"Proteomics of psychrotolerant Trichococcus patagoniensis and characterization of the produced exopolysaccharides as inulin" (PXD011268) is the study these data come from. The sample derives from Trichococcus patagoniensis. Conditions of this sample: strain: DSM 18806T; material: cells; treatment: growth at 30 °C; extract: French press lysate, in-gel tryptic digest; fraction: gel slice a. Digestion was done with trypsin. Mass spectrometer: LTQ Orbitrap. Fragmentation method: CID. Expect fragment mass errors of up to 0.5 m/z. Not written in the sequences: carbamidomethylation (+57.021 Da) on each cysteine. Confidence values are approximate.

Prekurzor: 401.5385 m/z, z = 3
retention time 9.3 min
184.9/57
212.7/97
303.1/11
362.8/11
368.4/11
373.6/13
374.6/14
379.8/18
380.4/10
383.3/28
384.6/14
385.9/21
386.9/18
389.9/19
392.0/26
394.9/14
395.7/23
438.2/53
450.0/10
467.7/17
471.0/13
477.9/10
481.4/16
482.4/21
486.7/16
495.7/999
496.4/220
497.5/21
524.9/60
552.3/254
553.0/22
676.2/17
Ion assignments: 438.2 [y7++]; 495.7 [y8++ +D]; 552.3 [y9++ +L]; 395.7 [precursor-H2O+++]
Best match: VLDAKEDEQR (99%)
PTMs: none; Precursor mass error: -0.2 ppm; Explained intensity: 62%; Cleavages seen: 3 of 9; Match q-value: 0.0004; Protein match: SSU ribosomal protein S1P (C8U37_10772, A0A2T5ILJ9); Position in protein: 350-359; Neutral mass: 1201.594 Da; Residues whose order the peaks leave open: A4-R10